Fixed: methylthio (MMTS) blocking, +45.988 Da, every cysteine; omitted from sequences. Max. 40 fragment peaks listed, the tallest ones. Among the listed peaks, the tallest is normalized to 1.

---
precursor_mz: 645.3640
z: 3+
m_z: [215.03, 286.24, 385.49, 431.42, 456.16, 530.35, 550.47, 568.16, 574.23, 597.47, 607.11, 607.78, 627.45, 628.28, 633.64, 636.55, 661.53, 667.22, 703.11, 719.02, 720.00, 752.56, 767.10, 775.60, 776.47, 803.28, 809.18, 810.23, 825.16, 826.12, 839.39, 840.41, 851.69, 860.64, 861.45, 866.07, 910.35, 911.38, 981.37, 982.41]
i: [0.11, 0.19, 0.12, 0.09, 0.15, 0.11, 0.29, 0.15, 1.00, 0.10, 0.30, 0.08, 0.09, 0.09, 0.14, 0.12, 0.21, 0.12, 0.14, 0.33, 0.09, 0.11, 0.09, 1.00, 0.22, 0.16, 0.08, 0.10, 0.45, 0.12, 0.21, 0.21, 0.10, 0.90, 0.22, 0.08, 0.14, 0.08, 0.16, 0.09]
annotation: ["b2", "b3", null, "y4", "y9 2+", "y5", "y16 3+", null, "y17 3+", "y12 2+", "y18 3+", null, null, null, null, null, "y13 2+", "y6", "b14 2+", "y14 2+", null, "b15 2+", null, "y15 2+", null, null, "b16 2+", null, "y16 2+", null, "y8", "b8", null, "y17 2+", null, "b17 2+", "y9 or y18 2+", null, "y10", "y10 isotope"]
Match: DVAVIDKVIAAGDHVINGK
How sure: confident
Modifications: none; Formula: C85H144N24O27; Precursor mass error: +3.6 ppm; Explained intensity: 77%; Protein: RRM domain-containing protein (BEMITA_LOCUS4238, A0A9P0A3G1); Order not fixed by the main ion series: G12-D13, G18-K19

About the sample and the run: The analysed material came from Bemisia tabaci. Sample conditions: material: whole adult insects; medium: cotton seedlings. Digest: trypsin. Spectra from LTQ Orbitrap Velos. MS2 resolution: low (0.5 m/z tolerance).